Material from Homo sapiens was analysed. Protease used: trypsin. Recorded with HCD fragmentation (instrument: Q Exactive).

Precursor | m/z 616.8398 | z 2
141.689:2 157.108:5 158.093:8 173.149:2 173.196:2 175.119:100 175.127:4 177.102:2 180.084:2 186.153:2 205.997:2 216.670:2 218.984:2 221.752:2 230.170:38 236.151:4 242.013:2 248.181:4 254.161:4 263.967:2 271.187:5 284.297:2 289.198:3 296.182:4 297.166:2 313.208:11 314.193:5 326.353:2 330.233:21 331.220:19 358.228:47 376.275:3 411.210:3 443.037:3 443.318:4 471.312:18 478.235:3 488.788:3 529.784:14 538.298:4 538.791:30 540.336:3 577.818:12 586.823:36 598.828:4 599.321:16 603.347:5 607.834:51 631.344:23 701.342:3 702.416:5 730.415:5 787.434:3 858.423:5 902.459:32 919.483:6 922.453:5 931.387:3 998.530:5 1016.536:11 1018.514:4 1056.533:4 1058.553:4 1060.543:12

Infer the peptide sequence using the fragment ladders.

Since the precursor at m/z 616.8398 has charge 2+, its neutral mass is 1231.665 Da.

b ions in order from the N-terminus, measured from a proton (1.007):
b1 358.228: +357.221 = Q with the terminal +229.16
b2 471.312: +113.084 = L/I
b3 631.344: +160.032 = C(+57.02)
b4 730.415: +99.071 = V
b5 787.434: +57.019 = G
b6 902.459: +115.025 = D
b7 1058.553: +156.094 = R
From the last b ion to the whole peptide (MH+ - H2O): 156.11 = R

Spectrum assigned to [TMT6plex]-QIC[Carbamidomethyl]VGDRR (calc. 1231.666 Da). The steps do not tell L from I, so the letters chosen there are not shown by the ladders.

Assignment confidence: 98%
Fragment matches: y1-H2O = 157.11; y1-NH3 = 158.09; y1 = 175.12; tag ion = 230.17; y2-H2O = 313.21; y2-NH3 = 314.19; a1 = 330.23; y2 = 331.22; b1 = 358.23; a2 = 443.32; b2 = 471.31; b7(2+) = 529.78; a3 = 603.35; precursor-H2O(2+) = 607.83; b3 = 631.34; a4 = 702.42; b4 = 730.42; b5 = 787.43; y7-NH3 = 858.42; b6 = 902.46; b7 = 1058.55